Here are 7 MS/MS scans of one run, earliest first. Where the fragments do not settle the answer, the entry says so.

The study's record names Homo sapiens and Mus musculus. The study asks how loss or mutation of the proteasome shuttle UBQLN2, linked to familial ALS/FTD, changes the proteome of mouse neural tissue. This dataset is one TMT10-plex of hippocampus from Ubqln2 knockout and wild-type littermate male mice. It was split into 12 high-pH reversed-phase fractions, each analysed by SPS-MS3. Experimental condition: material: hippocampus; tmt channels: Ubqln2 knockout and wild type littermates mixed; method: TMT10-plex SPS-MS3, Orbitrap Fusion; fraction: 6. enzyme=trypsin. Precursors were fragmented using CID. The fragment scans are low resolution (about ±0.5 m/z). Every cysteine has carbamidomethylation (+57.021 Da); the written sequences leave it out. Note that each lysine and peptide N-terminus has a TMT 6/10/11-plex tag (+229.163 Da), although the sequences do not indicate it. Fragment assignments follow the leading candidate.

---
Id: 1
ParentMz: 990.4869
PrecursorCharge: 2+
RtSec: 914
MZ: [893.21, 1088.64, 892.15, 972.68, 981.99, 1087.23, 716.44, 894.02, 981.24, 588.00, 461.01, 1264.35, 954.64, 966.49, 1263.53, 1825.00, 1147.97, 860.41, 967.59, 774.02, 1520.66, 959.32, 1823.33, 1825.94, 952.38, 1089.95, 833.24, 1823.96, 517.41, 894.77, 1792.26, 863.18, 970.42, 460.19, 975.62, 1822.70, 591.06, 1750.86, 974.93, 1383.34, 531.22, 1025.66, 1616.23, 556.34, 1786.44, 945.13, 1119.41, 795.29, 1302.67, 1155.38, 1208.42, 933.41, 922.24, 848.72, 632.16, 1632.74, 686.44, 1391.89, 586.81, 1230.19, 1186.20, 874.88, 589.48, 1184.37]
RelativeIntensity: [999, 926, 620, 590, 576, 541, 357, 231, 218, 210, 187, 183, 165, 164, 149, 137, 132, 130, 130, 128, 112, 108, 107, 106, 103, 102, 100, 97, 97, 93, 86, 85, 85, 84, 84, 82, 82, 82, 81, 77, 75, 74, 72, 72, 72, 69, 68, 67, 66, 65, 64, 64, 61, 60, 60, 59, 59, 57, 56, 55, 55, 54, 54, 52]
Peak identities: 795.29: y8, 892.15: y9 +P, 1119.41: y11 +QV, 1263.53: y13 +GS, 632.16: y13^2, 460.19: b2 +TE, 588.00: b4 +GA, 716.44: b5 +Q, 860.41: b7 +GS, 1087.23: b9 +QV, 1184.37: b10 +P, 970.42: b8-H2O
Potential peptides:
* TEGAQGSQVPGSSSNSTR picked at isotope +1 0.80
Observed mass: 1978.959 Da (M+1 peak)

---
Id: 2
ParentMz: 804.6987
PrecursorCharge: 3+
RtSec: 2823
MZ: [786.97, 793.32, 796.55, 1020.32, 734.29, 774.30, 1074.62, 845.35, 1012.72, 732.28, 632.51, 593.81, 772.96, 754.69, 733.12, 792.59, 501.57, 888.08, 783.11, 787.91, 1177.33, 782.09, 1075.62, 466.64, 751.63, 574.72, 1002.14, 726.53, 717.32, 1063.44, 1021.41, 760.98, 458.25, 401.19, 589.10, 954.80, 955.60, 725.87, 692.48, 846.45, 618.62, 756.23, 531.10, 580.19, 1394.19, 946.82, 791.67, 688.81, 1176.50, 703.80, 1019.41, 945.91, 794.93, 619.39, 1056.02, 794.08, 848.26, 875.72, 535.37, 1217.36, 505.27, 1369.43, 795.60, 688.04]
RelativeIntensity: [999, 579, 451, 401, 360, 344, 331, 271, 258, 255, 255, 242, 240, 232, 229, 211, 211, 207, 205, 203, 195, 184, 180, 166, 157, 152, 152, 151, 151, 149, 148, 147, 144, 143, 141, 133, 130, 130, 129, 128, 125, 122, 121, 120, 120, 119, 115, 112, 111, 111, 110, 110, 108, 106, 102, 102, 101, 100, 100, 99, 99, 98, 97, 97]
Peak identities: 848.26: y7, 1019.41: y10 +GGG, 574.72: y11^2 +E, 732.28: b5, 845.35: b6 +L, 1176.50: b9 +SED, 632.51: b10^2 +S, 505.27: b3 or y4, 846.45: b6 isotope
Potential peptides:
* TSSLNLSEDSEGGGDNNDSQR picked at isotope +1 0.99
Modifications: only the fixed ones; Protein's organism: Mus musculus; Observed mass: 2411.074 Da (M+1 peak); Order not shown by the fragments: T1-N5, S7-D9, D15-R21

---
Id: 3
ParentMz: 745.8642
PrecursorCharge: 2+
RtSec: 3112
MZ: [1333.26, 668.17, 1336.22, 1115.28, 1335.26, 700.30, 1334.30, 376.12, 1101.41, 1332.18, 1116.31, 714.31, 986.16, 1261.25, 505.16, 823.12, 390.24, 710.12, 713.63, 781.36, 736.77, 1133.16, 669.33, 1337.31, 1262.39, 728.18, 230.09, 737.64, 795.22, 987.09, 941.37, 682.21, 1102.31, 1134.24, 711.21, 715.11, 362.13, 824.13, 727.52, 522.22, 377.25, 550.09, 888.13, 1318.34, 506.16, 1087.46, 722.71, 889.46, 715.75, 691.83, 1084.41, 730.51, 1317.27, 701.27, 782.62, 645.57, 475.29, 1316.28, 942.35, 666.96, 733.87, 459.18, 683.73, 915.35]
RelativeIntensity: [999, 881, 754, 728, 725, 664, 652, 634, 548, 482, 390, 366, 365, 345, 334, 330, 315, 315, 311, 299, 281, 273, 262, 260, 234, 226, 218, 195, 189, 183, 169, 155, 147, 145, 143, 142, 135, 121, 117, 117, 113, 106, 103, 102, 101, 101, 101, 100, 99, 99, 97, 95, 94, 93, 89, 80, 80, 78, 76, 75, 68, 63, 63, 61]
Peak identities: 376.12: y1 +K, 505.16: y2 +E, 668.17: y3 +Y, 781.36: y4 +I, 941.37: y5 +C, 1101.41: y6 +C, 390.24: b1 +C, 550.09: b2 +C, 710.12: b3 +C, 823.12: b4 +I, 986.16: b5 +Y, 1115.28: b6 +E, 1084.41: y6-NH3, 362.13: a1, 522.22: a2, 682.21: a3, 795.22: a4, 736.77: prec-H2O^2, 377.25: y1 isotope, 506.16: y2 isotope, 669.33: y3 isotope, 711.21: b3 isotope, 824.13: b4 isotope, 942.35: y5 isotope, 987.09: b5 isotope, 1102.31: y6 isotope, 1116.31: b6 isotope
Potential peptides:
* CCCIYEK 0.99
Modifications: only the fixed ones; Mass error: +0.4 ppm; Observed mass: 1489.714 Da; Order not shown by the fragments: none

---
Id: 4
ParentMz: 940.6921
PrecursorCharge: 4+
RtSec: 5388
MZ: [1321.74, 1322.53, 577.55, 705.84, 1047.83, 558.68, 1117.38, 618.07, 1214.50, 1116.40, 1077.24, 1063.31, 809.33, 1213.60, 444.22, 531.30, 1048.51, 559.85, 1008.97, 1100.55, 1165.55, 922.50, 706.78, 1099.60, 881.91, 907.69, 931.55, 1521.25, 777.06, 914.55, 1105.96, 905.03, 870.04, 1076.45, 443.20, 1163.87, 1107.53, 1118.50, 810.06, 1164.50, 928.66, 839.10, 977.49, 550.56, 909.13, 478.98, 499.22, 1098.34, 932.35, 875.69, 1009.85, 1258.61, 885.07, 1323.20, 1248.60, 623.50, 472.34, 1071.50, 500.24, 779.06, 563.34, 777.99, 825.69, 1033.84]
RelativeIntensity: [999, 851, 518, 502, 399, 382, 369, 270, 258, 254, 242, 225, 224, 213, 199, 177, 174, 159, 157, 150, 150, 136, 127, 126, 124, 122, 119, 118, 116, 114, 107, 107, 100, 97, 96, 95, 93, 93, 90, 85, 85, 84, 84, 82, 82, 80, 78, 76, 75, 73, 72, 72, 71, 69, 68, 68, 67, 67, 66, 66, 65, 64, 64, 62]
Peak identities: 444.22: y4, 531.30: y5 +S, 618.07: y6 +S, 1116.40: y12, 558.68: y12^2, 623.50: y13^2 +E, 577.55: b10^2, 705.84: b12^2 +PC, 1063.31: b20^2, 1163.87: b22^2 +SD, 1213.60: b23^2 +V, 1321.74: b25^2 +SE, 1521.25: b30^2, 1165.55: y25-H2O^2
Potential peptides:
* SAGRPDAVGLPCPGGSEDTASDVSEPSGSAVSSPGDR picked at isotope +2 0.90
Modifications: only the fixed ones; Protein's organism: Mus musculus; Observed mass: 3758.739 Da (M+2 peak); Order not shown by the fragments: S1-L10, P11-C12, P13-A20, S21-D22, P26-A30, P34-R37

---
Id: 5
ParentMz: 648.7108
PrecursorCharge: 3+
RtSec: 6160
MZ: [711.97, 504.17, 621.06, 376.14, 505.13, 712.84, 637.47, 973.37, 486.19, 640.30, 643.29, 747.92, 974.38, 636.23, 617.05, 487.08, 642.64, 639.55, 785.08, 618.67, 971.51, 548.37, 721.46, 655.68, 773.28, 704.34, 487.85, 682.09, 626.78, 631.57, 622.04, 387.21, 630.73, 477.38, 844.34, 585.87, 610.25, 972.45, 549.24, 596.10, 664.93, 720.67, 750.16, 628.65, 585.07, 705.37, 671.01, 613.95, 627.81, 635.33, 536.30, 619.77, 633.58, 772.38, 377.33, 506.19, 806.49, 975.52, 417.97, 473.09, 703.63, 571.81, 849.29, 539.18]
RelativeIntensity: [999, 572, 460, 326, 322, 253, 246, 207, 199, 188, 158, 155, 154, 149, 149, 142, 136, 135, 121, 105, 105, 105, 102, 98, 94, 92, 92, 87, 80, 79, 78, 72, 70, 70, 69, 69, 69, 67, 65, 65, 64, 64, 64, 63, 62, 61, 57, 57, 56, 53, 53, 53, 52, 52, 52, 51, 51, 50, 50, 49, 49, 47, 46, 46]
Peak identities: 376.14: y1 +K, 504.17: y2 +Q, 704.34: y4 +SL, 971.51: y7 +PVA, 772.38: y13^2, 773.28: b6, 844.34: b7 +A, 973.37: b8 +E, 621.06: b11^2 +PVA, 785.08: b14^2 +SLQ, 711.97: b13-H2O^2, 486.19: y7^2 or y2-H2O, 377.33: y1 isotope, 972.45: y7 isotope, 974.38: b8 isotope
Potential peptides:
* NGSTAIAEPVASLQK 0.99
Modifications: only the fixed ones; Mass error: +0.6 ppm; Observed mass: 1943.111 Da; Order not shown by the fragments: N1-G2, S3-I6, P9-A11, S12-L13

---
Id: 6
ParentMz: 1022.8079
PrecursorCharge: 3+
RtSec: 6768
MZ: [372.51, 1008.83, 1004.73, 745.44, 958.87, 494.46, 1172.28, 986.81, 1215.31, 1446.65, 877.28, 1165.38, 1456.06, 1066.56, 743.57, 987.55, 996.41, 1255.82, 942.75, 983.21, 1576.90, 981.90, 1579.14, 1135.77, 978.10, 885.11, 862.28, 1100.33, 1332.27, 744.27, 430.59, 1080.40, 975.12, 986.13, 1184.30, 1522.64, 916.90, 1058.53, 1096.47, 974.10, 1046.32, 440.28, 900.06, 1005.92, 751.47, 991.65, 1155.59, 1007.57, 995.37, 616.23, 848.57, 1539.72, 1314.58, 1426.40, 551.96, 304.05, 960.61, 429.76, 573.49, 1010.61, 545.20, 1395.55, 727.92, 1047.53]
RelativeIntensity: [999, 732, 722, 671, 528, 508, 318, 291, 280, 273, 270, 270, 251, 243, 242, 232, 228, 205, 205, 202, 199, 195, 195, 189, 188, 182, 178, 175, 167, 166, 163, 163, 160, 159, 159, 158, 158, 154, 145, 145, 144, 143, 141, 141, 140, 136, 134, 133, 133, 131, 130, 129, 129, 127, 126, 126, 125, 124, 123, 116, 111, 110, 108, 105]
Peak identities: 304.05: y2 +ER, 743.57: y6, 372.51: y6^2, 987.55: y8 +ED, 494.46: y8^2, 551.96: y9^2 +D, 745.44: y12^2 +EEE, 1010.61: y18^2, 1576.90: b13, 848.57: a5
Potential peptides:
* EQFIEAVTVSAGDEEEDEDGPREER picked at isotope +1 0.60
Observed mass: 3065.402 Da (M+1 peak)

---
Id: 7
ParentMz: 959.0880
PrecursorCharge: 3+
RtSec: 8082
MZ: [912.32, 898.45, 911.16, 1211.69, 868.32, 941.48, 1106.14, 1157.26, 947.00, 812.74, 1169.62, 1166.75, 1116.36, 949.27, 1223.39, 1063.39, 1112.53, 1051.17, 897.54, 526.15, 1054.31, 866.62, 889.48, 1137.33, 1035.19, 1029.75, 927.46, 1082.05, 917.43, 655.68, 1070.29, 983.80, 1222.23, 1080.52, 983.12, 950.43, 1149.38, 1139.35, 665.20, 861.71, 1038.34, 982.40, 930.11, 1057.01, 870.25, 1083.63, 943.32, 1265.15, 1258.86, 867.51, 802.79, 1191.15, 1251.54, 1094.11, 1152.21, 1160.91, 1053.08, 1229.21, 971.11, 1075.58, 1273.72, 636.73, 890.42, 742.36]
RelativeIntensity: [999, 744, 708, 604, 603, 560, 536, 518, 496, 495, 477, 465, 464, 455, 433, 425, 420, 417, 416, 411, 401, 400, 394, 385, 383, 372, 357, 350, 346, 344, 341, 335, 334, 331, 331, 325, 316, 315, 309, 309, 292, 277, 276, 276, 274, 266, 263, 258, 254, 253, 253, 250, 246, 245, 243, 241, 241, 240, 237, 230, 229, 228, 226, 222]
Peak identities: 949.27: y8, 1080.52: y9 +M, 1137.33: y10 +G, 912.32: y17^2, 812.74: b13^2, 897.54: b15^2 +LG, 1169.62: b20^2, 950.43: y8 isotope
Potential peptides:
* EPGCGCCATCALGLGMPCGVYTPR picked at isotope +2 0.75
Observed mass: 2874.242 Da (M+2 peak)